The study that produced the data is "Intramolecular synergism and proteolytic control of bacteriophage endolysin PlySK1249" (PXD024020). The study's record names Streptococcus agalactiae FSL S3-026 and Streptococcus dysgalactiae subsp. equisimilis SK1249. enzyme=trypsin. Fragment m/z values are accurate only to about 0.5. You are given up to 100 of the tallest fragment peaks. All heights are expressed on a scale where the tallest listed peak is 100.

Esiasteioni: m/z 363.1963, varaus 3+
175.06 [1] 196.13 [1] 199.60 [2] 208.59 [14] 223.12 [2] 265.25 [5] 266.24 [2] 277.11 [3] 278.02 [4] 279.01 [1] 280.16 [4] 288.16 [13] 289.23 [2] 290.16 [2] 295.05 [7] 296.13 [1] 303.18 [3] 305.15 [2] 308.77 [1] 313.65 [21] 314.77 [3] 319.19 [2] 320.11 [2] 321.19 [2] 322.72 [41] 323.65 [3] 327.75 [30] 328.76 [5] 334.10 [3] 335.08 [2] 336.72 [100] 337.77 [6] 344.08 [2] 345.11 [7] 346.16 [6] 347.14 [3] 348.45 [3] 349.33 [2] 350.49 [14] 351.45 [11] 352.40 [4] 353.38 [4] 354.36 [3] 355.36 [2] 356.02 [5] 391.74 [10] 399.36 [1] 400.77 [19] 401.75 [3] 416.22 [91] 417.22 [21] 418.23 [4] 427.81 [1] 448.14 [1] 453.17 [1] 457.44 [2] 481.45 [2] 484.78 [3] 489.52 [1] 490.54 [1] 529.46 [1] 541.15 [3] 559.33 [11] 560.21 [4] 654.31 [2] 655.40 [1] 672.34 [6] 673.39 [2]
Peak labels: b6^2 (336.72) | y3 (416.22) | b6-H2O^2 (327.75) | y3 isotope (417.22) | b7^2 (400.77) | y3^2 (208.59) | y2 (288.16) | b5 (559.33) | b7-H2O^2 (391.74) | b6 (672.34) | y4^2 (265.25) | b5 isotope (560.21) | b6 isotope (673.39)
Interpretation: LDQDSIQLR
Posterior probability: 99%
Calculated monoisotopic mass: 1086.5669 Da; Matched intensity: 59%; Backbone bonds with an ion: 3 of 8; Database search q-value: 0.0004; Precursor neutral mass: 1086.567 Da